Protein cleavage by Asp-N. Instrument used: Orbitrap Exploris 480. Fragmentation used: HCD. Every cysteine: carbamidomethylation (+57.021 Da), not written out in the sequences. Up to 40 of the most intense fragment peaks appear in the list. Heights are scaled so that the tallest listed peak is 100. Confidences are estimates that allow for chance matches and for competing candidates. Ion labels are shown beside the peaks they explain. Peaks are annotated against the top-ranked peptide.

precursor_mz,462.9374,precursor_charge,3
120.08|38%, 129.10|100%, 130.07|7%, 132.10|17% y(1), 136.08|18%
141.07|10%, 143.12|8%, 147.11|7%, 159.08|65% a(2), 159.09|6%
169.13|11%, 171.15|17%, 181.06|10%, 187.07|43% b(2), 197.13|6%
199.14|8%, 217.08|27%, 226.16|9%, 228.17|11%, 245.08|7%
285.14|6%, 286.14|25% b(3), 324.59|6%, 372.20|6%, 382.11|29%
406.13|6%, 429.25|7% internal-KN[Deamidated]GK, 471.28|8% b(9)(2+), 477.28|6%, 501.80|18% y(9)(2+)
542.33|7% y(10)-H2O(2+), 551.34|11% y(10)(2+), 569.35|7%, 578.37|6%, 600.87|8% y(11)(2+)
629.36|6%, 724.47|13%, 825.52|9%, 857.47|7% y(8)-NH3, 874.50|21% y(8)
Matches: {"DAVVKN[Deamidated]GKKISNL": "70%", "DAVVKNGKKISN[Deamidated]L": "15%"}
Precursor neutral mass: 1385.790 Da